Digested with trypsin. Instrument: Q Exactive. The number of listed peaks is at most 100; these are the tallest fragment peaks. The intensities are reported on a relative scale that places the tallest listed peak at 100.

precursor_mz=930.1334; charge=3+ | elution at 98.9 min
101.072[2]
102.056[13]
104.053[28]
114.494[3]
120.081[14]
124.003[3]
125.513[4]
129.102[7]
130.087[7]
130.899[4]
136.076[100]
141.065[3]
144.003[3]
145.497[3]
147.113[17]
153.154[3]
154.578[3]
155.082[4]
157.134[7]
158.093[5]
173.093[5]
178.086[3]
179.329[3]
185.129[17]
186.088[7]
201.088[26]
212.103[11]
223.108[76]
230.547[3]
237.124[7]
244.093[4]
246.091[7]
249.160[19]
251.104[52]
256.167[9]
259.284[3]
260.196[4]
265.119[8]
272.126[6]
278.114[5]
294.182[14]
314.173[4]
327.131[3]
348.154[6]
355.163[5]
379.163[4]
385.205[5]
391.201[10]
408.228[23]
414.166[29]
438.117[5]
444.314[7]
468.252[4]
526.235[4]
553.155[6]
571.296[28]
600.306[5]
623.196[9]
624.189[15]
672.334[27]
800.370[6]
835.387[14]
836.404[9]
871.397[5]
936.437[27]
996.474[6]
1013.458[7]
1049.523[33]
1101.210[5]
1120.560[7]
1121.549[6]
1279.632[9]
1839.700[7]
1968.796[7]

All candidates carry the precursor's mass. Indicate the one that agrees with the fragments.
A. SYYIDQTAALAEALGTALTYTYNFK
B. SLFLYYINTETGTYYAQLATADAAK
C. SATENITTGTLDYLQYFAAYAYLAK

The answer is SYYIDQTAALAEALGTALTYTYNFK, option A. The counts of b and y ions that match are 13 for A, 1 for B and 1 for C.

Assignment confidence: near certain
Ion assignments: Q immonium 101.072 | E immonium 102.056 | F immonium 120.081 | y1-18 129.102 | y1-17 130.087 | Y immonium 136.076 | y1 147.113 | internal TA-18 155.082 | internal AL-28 157.134 | internal TA 173.093 | internal AL 185.129 | internal AE 201.088 | a2 223.108 | internal TY-28 237.124 | internal DQ 244.093 | b2 251.104 | internal AAL 256.167 | internal TY 265.119 | internal AEA 272.126 | internal YN 278.114 | y2 294.182 | internal LAE 314.173 | internal TYN 379.163 | internal ALAE 385.205 | y3-17 391.201 | y3 408.228 | b3 414.166 | y4 571.296 | y5 672.334 | y6 835.387 | b7 871.397 | y7 936.437 | b9 1013.458 | y8 1049.523 | y9 1120.560